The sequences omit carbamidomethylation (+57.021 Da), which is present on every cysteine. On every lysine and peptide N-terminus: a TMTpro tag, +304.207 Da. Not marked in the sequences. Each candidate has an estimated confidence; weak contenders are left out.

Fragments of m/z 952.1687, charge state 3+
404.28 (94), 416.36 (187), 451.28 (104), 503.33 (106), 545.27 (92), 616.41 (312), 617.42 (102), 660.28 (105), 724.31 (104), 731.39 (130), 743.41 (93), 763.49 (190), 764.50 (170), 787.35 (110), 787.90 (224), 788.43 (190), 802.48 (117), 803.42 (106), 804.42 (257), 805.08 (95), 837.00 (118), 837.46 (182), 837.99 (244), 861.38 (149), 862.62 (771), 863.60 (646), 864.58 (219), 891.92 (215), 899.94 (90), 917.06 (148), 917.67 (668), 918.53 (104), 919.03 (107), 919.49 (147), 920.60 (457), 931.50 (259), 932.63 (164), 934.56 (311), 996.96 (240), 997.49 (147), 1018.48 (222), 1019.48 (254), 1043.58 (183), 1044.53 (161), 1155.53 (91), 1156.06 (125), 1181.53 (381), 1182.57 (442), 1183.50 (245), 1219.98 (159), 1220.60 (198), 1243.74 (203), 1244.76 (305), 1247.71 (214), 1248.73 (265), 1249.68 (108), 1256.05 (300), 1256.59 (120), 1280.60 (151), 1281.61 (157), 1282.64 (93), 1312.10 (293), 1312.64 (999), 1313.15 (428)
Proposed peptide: VVLFVSPSN[Deamidated]PTGAVYSEADAEAIGR
Estimated confidence: 70%
Next best: none
Neutral mass: 2853.484 Da
Marked peaks: {"404.28": "b1", "416.36": "y4", "503.33": "b2", "545.27": "y5", "616.41": "b3 or y6", "731.39": "y7", "743.41": "b12-H2O++", "763.49": "b4", "787.90": "b13++", "802.48": "y8", "837.46": "b14++", "861.38": "y17++", "862.62": "b5", "919.49": "b15++", "931.50": "y9", "932.63": "y9 isotope", "996.96": "y20++", "1018.48": "y10", "1156.06": "b20++", "1181.53": "y11", "1248.73": "b9", "1249.68": "b9 isotope", "1256.05": "b22++", "1280.60": "y12", "1312.64": "b23++"}

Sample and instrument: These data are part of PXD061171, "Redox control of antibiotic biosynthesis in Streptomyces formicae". Sample species: Streptomyces formicae. Sample conditions: material: whole-cell biomass; medium: SFM agar; time: 5 days growth. The protease here was trypsin. Setup: Orbitrap Eclipse, CID. Fragments were measured at unit resolution, so match them within 0.5 m/z.